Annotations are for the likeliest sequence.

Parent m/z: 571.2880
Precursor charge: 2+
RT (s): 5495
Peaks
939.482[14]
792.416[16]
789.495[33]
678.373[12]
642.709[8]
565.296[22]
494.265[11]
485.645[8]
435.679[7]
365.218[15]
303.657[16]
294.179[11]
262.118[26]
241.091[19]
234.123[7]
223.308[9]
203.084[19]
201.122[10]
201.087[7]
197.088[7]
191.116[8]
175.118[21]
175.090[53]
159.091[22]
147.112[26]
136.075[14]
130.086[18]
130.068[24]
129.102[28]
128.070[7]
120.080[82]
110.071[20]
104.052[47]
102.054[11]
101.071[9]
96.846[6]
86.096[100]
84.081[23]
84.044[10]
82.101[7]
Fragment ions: 147.112 = y1 +K | 294.179 = y2 +F | 365.218 = y3 +A | 494.265 = y4 +E | 565.296 = y5 +A | 678.373 = y6 +I | 792.416 = y7 +N | 939.482 = y8 +F | 203.084 = b2 +MA | 129.102 = y1-H2O | 130.086 = y1-NH3 | 175.090 = a2 | 201.087 = internal AE | 234.123 = internal FN-CO | 262.118 = internal FN | 84.044 = immonium E-H2O | 84.081 = immonium K-NH3 | 86.096 = immonium L/I | 102.054 = immonium E | 104.052 = immonium M | 120.080 = immonium F
Putative peptide: MAFNIAEAFK (prob. 99%)
PTMs: none; Chemical formula: C53H80N12O14S; Mass error: -2.0 ppm; Protein: E3 ubiquitin-protein ligase TRIM13 (TRIM13, O60858); Location: 231-240; Taxon: Homo sapiens; Precursor neutral mass: 1140.561 Da; Order not shown by the fragments: M1-A2

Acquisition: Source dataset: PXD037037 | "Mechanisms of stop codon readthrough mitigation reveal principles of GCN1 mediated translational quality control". The study covers Caenorhabditis elegans and Homo sapiens. Proteins were proteolysed with trypsin. Acquired on Q Exactive HF with HCD.